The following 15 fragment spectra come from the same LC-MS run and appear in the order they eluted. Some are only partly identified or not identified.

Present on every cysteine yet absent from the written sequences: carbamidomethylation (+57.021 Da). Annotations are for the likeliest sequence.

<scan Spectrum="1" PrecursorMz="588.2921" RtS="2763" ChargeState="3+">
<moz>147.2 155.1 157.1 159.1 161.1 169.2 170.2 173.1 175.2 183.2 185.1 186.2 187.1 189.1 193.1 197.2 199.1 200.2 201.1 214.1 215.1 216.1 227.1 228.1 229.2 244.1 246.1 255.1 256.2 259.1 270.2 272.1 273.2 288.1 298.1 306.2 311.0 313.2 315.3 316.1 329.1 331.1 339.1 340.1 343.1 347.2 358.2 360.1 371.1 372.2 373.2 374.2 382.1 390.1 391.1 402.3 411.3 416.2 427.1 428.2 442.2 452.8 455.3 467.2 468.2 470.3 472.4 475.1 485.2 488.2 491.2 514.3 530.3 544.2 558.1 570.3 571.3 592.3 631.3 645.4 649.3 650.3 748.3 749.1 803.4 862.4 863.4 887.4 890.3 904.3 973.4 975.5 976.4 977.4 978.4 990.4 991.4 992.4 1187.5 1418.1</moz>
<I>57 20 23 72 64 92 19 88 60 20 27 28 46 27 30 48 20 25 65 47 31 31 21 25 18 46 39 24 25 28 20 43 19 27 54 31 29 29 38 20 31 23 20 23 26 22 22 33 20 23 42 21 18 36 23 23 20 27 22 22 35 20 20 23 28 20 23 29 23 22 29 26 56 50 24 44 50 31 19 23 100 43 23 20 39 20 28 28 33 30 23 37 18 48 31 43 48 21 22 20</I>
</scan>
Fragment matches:
y7	649.3
immonium W	159.1
y1	147.2
y10	977.4
b2	214.1
y7 isotope	650.3
y2	246.1
y10 isotope	978.4
y6	592.3
y5	491.2
a2	186.2
y9	863.4
b3	343.1
y2-H2O	228.1
y8	748.3
y3	347.2
y7-H2O	631.3
Call: VNEEWKNN(deam)VGTGSTVK - uncertain, 45%; VNEEWKN(deam)NVGTGSTVK - uncertain, 45%
The doubt is over which residue is modified.

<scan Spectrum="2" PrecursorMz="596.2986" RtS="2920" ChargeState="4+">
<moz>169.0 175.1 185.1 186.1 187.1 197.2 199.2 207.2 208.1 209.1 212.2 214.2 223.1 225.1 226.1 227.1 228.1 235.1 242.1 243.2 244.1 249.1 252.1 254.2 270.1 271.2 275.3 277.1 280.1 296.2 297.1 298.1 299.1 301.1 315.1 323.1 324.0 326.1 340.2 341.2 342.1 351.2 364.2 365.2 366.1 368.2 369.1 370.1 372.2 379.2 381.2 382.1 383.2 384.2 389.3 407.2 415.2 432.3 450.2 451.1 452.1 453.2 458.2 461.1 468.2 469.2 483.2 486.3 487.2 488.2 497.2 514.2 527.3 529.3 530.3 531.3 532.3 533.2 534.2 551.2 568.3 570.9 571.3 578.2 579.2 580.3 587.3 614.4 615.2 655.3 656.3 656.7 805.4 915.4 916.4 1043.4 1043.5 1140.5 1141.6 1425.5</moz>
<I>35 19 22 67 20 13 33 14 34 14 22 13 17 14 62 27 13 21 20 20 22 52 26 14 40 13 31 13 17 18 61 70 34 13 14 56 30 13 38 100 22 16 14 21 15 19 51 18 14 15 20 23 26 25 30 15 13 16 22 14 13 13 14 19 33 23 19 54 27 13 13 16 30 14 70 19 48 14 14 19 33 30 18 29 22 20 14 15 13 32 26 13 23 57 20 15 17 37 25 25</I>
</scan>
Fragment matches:
b3	298.1
y8	915.4
y4	486.3
b4	369.1
b5	532.3
a3	270.1
y10	1140.5
b2	169.0
y4-H2O	468.2
y2	275.3
y3	389.3
y10^2+	570.9
y10 isotope	1141.6
y15^2+	805.4
y6^2+	365.2
y8 isotope	916.4
b4 isotope	370.1
y9 or a10	1043.5
b3-H2O	280.1
b5-H2O	514.2
b4-H2O	351.2
y5	614.4
b5 isotope	533.2
y3-NH3	372.2
Call: AN(-nh3)EAYLQGQLGNPKGEDQPNKK - uncertain, 45%; ANEAYLQ(-nh3)GQLGNPKGEDQPNKK - outside chance, 5%
The doubt is over which residue is modified.

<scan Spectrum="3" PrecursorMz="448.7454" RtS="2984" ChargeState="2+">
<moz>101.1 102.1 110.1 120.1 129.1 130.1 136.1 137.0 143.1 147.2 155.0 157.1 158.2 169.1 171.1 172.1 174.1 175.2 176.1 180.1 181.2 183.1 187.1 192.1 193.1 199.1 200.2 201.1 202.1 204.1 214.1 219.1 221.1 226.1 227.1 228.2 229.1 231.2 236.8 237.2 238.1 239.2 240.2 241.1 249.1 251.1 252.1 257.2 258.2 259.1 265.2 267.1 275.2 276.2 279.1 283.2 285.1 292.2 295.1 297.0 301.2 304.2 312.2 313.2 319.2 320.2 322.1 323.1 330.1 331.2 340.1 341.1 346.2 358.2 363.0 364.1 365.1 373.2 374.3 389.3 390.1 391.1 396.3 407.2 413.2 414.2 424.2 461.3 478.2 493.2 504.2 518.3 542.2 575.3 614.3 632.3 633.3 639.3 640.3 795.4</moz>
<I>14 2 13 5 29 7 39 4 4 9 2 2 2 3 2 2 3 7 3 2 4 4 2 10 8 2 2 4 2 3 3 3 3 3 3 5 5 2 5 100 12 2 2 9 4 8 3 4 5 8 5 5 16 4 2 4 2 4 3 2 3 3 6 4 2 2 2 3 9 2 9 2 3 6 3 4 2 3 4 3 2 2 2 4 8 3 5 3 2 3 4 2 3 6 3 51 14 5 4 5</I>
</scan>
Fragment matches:
a2	237.2
y7	632.3
immonium Y	136.1
y1-H2O	129.1
y2	275.2
y7 isotope	633.3
y1	147.2
y6	575.3
y8	795.4
b2	265.2
y2-NH3	258.2
y2-H2O	257.2
y3	374.3
y4	461.3
b3	322.1
y5	518.3
Call: TYGGGSVKK - secure, 99%

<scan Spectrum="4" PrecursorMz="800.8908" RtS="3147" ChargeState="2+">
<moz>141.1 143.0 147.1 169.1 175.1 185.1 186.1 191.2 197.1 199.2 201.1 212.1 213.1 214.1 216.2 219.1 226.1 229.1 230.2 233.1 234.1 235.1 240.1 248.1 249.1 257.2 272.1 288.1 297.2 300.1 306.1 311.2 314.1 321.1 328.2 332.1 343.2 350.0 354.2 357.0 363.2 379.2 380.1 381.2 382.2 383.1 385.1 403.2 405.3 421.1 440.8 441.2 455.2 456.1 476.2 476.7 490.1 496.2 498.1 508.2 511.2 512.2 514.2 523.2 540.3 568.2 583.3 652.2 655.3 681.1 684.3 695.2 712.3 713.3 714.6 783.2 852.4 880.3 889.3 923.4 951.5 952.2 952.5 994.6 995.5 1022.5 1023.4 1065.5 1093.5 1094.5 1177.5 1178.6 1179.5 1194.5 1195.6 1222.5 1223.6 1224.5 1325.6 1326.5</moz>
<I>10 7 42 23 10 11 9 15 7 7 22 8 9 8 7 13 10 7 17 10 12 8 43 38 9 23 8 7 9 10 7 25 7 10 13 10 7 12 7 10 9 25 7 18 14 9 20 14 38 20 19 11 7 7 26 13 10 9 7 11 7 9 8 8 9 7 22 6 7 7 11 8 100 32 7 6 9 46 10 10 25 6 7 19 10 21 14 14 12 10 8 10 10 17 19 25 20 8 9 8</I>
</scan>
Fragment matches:
b7	712.3
b9	880.3
b2-NH3	240.1
y1	147.1
y2	248.1
b8^2+	405.3
b7 isotope	713.3
b3-NH3	311.2
y3	379.2
b10	951.5
b13	1222.5
b2	257.2
b6	583.3
b11	1022.5
b13 isotope	1223.6
y2-H2O	230.2
b11 isotope	1023.4
a12	1065.5
b3	328.2
b12	1093.5
a7	684.3
y4	508.2
a10	923.4
b12 isotope	1094.5
y9	889.3
a3	300.1
a14	1325.6
b7-NH3	695.2
a5	498.1
a2	229.1
y3 isotope	380.1
Call: (carb)-GRAPTGEPAAAAEMTK - favoured, 80%

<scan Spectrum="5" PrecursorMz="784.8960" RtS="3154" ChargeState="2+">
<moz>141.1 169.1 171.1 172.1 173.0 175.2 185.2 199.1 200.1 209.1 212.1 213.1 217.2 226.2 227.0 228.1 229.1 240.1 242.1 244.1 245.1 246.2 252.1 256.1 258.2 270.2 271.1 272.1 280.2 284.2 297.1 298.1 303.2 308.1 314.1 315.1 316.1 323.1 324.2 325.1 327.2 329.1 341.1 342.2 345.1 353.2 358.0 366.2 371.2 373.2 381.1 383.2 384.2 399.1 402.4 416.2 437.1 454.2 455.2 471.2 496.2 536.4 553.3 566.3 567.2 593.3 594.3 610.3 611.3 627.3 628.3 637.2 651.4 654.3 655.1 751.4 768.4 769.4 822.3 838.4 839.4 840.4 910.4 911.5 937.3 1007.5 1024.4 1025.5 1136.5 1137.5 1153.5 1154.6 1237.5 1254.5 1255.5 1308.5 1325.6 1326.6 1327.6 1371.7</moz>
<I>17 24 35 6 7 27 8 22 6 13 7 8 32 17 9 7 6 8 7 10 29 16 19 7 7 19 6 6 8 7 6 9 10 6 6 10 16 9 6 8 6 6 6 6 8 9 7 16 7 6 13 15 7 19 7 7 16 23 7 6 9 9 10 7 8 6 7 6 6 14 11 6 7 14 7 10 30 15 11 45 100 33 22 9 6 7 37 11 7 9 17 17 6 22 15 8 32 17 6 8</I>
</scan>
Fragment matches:
y8	838.4
a2	171.1
y1	175.2
b2	199.1
b3-H2O	252.1
b3	270.2
y6	627.3
y3	303.2
b4-H2O	323.1
a3	242.1
y7^2+	371.2
y4	402.4
y6-NH3	610.3
b4	341.1
Call: VVAAM(ox)QDPNPQVAGR - probable, 90%

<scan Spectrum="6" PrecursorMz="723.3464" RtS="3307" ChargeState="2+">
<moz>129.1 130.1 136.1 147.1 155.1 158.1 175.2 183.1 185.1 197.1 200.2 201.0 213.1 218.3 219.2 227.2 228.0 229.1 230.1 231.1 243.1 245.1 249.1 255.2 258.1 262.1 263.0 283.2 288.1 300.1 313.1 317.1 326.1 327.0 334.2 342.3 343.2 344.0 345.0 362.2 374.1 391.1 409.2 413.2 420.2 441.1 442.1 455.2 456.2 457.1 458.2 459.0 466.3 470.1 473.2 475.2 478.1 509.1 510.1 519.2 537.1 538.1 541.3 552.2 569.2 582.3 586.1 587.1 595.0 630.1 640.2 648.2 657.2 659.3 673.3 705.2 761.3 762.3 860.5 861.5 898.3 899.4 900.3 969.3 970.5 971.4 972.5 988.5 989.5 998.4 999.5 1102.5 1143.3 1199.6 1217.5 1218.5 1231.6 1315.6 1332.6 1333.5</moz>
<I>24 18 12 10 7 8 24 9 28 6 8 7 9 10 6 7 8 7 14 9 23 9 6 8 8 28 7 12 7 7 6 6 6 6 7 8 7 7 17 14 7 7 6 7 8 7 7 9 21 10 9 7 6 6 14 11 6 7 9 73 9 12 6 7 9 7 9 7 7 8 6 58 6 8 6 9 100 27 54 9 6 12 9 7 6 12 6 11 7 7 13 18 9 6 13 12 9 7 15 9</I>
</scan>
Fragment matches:
y7	761.3
y5	519.2
y6	648.2
y8	860.5
y2	262.1
y7 isotope	762.3
y1	175.2
y10	1102.5
y12	1332.6
y11	1217.5
y11 isotope	1218.5
y9	988.5
b5-NH3	569.2
b4	458.2
y12 isotope	1333.5
b5	586.1
y2-NH3	245.1
y8 isotope	861.5
y1-NH3	158.1
b3	344.0
y9 isotope	989.5
y3-NH3	374.1
b4-NH3	441.1
b2	229.1
y3	391.1
y12-NH3	1315.6
y11-H2O	1199.6
b3-H2O	326.1
y9-H2O	970.5
Call: IN(deam)DNQVIEGAESR - secure, 99%

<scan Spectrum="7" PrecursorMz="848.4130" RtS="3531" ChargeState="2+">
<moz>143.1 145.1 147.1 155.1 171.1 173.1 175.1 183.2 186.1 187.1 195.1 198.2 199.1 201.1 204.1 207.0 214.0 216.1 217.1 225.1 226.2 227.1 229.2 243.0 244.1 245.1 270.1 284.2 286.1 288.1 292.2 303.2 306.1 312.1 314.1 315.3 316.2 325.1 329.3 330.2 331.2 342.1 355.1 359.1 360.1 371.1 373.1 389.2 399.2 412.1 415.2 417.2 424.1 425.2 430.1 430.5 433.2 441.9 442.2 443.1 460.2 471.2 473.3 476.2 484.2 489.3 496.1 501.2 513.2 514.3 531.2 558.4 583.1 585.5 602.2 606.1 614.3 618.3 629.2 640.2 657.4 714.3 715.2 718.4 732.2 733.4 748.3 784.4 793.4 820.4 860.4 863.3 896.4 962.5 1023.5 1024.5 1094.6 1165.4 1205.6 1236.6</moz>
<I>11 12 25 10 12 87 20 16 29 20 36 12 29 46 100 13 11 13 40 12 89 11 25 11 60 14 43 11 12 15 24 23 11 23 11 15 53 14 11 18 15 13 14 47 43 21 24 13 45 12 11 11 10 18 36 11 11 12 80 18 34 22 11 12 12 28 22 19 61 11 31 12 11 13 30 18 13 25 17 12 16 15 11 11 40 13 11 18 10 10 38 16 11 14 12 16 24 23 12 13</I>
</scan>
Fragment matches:
y2	204.1
b2-H2O	226.2
b4-H2O	442.2
b5-H2O	513.2
b2	244.1
b3	359.1
y7	732.2
y8	860.4
b4	460.2
b5	531.2
b6	602.2
y2-H2O	186.1
y5	489.3
y1	147.1
y6	618.3
y10	1094.6
y11	1165.4
y3	303.2
y5-H2O	471.2
b4-H2O isotope	443.1
y7-H2O	714.3
a2	216.1
y12	1236.6
y4-H2O or b3-NH3	342.1
y9	1023.5
b5-H2O isotope	514.3
Call: (carb)-SIDTAAAYKNEEGVGK - probable, 90%

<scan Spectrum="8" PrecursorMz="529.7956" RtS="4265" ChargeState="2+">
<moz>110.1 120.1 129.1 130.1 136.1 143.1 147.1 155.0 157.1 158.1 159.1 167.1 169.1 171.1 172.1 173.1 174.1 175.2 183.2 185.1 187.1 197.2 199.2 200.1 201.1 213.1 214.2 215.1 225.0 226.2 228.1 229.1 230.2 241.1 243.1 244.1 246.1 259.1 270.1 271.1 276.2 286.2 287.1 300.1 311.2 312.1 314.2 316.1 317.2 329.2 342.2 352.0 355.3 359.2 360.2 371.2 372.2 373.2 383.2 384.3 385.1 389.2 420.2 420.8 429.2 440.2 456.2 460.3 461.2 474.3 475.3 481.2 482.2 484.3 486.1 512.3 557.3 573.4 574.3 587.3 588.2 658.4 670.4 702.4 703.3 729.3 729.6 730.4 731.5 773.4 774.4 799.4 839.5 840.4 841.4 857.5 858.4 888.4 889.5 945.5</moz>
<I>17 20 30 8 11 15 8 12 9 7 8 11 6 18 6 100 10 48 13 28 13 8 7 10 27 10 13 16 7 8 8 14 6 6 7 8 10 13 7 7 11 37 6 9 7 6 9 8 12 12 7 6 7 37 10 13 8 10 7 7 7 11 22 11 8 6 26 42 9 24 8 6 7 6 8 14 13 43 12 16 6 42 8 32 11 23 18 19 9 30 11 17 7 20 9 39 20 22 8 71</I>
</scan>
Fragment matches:
y9	945.5
y1	175.2
y5	573.4
y4	460.3
b3	286.2
y6	702.4
y7	773.4
y8	888.4
b2	171.1
a2	143.1
y3-H2O	371.2
y2-NH3	259.1
a4	329.2
y5 isotope	574.3
y2	276.2
y7 isotope	774.4
y3	389.2
y6 isotope	703.3
y4 isotope	461.2
y1-H2O	157.1
y8 isotope	889.5
b5	486.1
b7	670.4
Call: LGDAEIALTR - secure, 99%

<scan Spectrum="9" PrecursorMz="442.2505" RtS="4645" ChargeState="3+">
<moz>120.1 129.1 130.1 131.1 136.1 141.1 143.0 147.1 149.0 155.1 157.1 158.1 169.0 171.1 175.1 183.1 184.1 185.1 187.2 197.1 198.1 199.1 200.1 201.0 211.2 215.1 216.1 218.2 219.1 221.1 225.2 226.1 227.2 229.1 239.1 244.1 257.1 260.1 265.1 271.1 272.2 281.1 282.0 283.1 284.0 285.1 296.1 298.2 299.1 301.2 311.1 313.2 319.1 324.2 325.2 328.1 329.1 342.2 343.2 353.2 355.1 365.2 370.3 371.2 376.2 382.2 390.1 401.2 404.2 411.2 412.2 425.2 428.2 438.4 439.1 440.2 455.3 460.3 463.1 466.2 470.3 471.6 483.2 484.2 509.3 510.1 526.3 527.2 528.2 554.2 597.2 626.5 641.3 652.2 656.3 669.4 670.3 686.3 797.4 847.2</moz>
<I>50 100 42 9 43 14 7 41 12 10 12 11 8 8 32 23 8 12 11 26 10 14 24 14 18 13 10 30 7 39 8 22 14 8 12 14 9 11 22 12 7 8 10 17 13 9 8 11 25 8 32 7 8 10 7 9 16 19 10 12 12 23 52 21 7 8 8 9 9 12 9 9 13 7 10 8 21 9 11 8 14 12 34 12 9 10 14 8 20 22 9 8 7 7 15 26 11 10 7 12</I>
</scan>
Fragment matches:
y1-H2O	129.1
b3	370.3
immonium F	120.1
immonium Y	136.1
y1	147.1
b4	483.2
y2	218.2
b6	669.4
b2	299.1
b1	200.1
y3	365.2
b5 or b9^2+	554.2
y4	528.2
a3	342.2
y5	656.3
a2	271.1
b4 isotope	484.2
b3-NH3	353.2
b6 isotope	670.3
b4-NH3	466.2
b2-H2O	281.1
y10^3+	376.2
b7	797.4
Call: (carb)-RVALADKYFAK - favoured, 65%

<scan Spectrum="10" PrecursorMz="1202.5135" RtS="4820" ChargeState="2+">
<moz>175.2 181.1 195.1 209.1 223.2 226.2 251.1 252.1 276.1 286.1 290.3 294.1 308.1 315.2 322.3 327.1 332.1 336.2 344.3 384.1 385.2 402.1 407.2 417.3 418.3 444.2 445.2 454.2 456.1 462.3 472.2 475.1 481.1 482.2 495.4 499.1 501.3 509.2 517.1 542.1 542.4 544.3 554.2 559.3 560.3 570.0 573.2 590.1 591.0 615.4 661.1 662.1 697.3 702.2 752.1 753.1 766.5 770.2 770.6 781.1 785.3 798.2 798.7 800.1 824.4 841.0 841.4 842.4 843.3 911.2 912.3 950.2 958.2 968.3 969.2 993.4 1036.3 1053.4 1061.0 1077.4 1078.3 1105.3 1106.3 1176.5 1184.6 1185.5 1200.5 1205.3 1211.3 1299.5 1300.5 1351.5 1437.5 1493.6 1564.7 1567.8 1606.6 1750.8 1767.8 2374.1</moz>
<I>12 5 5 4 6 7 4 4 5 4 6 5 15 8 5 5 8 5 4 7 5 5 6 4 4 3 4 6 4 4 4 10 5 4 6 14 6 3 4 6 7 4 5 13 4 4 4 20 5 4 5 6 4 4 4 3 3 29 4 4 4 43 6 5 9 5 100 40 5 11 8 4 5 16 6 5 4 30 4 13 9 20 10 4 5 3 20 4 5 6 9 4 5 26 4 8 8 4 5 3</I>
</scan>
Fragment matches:
y8	841.4
b7	798.2
y8 isotope	842.4
y10	1053.4
a7	770.2
y14	1493.6
b10	1105.3
y11	1200.5
b5	590.1
b9	968.3
a10	1077.4
y5	559.3
y1	175.2
b8	911.2
b10 isotope	1106.3
b4	475.1
y8-NH3	824.4
b8 isotope	912.3
y15	1606.6
b3	315.2
y5-NH3	542.1
y12	1299.5
b9 isotope	969.2
b6	661.1
b5 isotope	591.0
y4-NH3	445.2
y5 isotope	560.3
b12	1351.5
b7-NH3	781.1
a11	1176.5
b9-H2O	950.2
b5-NH3	573.2
y4	462.3
y2-H2O	286.1
y4-H2O	444.2
y7-H2O	766.5
Call: CGN(-nh3)CDAHLGHVFPDGPQPTGER - favoured, 70%

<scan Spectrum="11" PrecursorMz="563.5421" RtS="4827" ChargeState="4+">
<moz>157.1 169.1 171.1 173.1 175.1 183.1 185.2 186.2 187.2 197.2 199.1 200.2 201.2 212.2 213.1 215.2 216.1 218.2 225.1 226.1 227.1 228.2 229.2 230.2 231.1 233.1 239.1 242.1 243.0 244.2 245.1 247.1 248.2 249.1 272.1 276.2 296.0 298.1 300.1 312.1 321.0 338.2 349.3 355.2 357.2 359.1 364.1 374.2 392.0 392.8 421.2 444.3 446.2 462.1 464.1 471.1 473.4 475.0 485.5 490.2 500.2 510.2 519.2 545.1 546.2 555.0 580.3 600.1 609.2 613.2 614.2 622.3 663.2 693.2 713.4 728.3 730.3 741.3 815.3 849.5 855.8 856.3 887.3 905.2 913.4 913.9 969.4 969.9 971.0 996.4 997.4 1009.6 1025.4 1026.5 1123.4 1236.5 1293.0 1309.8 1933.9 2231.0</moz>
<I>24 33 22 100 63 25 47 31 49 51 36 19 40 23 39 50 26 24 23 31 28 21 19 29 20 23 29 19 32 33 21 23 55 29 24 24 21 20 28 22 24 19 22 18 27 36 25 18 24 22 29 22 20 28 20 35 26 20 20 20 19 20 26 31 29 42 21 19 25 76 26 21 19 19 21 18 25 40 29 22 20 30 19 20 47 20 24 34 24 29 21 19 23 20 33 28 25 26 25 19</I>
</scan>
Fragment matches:
y5	613.2
y1	175.1
b2-H2O	197.2
b2	215.2
a2	187.2
y16^2+	913.4
y13^2+	741.3
y17^2+	969.9
y3^2+	243.0
y7	815.3
y5 isotope	614.2
y11	1309.8
y16^3+	609.2
y1-H2O	157.1
y2-NH3	321.0
y9	1025.4
y15^2+	855.8
y2	338.2
b19^3+	693.2
y6	728.3
Call: ITVLDNDGNRKPISN(deam)GAFYR - probable, 95%

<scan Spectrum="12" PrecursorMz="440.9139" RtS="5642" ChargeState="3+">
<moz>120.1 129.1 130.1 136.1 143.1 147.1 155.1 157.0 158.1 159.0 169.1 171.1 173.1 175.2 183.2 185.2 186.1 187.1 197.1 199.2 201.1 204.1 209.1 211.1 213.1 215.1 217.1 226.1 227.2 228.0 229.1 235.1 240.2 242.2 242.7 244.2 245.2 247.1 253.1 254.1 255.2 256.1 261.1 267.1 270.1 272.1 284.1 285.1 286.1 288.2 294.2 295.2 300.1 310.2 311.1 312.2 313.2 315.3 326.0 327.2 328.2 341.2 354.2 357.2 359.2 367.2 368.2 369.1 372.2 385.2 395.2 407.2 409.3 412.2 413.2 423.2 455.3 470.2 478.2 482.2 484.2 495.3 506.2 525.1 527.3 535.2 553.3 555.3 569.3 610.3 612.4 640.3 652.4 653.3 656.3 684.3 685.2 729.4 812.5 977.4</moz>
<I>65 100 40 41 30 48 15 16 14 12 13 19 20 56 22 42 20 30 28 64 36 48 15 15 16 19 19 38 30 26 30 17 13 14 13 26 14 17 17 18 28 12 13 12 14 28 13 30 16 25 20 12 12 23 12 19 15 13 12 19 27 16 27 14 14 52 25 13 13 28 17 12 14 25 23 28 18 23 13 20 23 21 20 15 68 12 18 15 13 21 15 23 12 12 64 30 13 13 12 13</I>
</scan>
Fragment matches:
y1-H2O	129.1
b4	527.3
y3	367.2
y2	204.1
y1	147.1
immonium Y	136.1
b1	143.1
y2-NH3	187.1
b3	412.2
b5	640.3
y5	610.3
y4	495.3
y8^2+	455.3
b3-NH3	395.2
y6^2+	341.2
y4-NH3 or b8^2+	478.2
Call: (carb)-VIRDLADKYGK - probable, 90%

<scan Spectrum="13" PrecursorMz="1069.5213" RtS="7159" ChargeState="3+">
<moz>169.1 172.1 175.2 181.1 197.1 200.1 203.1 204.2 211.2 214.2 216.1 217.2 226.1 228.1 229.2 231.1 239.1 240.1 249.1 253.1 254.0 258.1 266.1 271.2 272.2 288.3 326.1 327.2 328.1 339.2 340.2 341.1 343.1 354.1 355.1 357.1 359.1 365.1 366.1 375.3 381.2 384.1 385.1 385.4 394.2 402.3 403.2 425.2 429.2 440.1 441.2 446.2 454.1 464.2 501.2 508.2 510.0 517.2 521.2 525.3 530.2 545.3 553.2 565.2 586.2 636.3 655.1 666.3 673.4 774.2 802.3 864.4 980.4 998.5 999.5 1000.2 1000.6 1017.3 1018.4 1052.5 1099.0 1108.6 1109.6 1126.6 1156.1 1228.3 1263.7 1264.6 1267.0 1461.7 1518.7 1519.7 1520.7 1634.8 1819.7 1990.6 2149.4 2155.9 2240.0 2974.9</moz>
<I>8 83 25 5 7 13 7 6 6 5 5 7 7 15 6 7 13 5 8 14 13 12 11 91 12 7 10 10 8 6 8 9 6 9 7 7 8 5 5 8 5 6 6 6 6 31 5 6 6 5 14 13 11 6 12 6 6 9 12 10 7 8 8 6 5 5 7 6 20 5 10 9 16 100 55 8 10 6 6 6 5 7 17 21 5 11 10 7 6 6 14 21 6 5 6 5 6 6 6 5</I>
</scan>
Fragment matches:
y9	998.5
b2	271.2
b1	172.1
y9 isotope	999.5
b3	402.3
y1	175.2
y10	1126.6
y6	673.4
y10-NH3	1109.6
b2-H2O	253.1
y14 or y28^2+	1518.7
y4	446.2
b4	501.2
y7	802.3
y11	1263.7
b16-H2O^2+	864.4
y3	375.3
b9^2+	553.2
y5	545.3
y11 isotope	1264.6
y2	288.3
y10-H2O	1108.6
y13	1461.7
b3-H2O	384.1
y20^2+	1052.5
b8	1017.3
y4-NH3	429.2
b3 isotope	403.2
a5	636.3
Call: (carb)-QVMVYTHDSIGLGEDGPTHQPVEQVASLR - probable, 90%

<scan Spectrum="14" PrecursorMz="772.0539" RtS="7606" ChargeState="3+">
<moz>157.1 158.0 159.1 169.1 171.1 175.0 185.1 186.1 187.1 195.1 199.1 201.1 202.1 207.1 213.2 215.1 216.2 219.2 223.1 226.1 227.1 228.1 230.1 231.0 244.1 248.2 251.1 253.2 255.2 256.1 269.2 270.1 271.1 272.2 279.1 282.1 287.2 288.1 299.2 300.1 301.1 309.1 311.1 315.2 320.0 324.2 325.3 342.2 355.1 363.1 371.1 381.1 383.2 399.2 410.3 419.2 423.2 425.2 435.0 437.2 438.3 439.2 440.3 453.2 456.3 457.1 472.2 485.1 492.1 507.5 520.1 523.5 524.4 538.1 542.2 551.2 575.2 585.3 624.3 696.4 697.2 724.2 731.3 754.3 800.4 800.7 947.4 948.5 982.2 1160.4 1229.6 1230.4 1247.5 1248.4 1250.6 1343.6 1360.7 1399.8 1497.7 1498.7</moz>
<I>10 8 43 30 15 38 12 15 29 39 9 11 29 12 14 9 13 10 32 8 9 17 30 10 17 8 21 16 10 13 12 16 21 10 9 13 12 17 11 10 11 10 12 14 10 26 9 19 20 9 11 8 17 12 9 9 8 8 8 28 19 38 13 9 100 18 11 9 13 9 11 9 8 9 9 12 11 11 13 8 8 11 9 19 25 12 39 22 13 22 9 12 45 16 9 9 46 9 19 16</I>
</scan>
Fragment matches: none
Call: no confident match

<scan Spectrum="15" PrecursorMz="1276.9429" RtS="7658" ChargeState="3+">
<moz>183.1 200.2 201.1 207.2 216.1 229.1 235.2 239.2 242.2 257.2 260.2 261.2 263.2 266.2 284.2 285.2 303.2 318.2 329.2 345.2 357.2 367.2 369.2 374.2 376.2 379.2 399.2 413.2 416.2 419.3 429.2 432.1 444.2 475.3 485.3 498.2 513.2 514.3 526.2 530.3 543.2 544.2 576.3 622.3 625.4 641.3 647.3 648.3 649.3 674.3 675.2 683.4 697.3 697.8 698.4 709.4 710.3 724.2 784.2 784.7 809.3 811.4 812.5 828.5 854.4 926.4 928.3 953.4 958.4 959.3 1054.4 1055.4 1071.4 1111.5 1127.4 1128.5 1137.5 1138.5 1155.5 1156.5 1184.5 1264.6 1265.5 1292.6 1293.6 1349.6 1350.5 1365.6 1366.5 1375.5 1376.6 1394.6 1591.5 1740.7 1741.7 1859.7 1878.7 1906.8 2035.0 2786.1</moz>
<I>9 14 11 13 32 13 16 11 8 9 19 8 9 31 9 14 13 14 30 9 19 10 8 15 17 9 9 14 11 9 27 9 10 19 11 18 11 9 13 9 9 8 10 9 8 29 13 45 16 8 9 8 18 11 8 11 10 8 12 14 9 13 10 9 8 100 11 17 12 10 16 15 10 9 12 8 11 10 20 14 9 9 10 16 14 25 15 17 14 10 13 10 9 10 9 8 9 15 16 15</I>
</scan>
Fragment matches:
b7	926.4
b5	648.3
b9	1155.5
y2	260.2
y3-NH3	357.2
y4	475.3
b11^2+	697.3
a11	1365.6
b5 isotope	649.3
b10	1292.6
b8	1054.4
a2	235.2
y3	374.2
b9 isotope	1156.5
b10 isotope	1293.6
b10^2+	647.3
b6 or b13^2+	811.4
b11-NH3	1376.6
a9	1127.4
b9-H2O or y29^3+	1137.5
y6	709.4
b11-H2O	1375.5
y5	622.3
b3	419.3
b2	263.2
y2-H2O	242.2
Call: VYRNDYDQTHTPMFHQMEGLIVDTNISFTNLK at M+1 - favoured, 65%; VYRNDYDQTHTPMFHQMEGLIVDTN(deam)ISFTNLK - outside chance, 15%

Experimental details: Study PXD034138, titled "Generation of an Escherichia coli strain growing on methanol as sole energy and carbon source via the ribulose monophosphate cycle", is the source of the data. The sample was obtained from Escherichia coli. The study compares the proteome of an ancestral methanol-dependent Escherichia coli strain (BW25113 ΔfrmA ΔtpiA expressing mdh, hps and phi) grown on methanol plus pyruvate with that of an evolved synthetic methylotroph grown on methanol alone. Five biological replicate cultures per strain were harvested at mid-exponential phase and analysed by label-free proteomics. Recorded for this sample: material: cells. Digested with trypsin. The peptides were measured on Orbitrap Fusion Lumos. MS2 resolution: low (0.5 m/z tolerance).